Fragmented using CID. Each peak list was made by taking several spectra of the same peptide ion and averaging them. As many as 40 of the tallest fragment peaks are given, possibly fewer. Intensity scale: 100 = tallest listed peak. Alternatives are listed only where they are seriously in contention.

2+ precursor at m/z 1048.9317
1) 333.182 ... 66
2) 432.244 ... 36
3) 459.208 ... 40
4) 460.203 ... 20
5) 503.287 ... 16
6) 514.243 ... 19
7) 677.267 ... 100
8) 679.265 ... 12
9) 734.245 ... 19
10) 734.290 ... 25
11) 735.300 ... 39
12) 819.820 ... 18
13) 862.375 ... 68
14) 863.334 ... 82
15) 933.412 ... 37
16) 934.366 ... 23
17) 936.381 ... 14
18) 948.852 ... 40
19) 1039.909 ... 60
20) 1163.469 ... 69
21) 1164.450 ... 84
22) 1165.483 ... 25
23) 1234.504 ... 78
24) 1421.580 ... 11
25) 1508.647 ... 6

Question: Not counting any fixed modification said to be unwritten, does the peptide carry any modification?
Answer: No.

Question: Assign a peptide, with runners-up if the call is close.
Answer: SLEEMSGEADDAEDDAVGTR (confidence 99%)

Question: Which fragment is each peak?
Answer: 333.182 (y3), 432.244 (y4), 459.208 (b4), 503.287 (y5), 677.267 (b6), 734.290 (b7), 819.820 (y16 2+), 862.375 (y8), 863.334 (b8), 933.412 (y9), 934.366 (b9), 948.852 (y18 2+), 1039.909 (precursor-H2O 2+), 1163.469 (y11), 1234.504 (y12)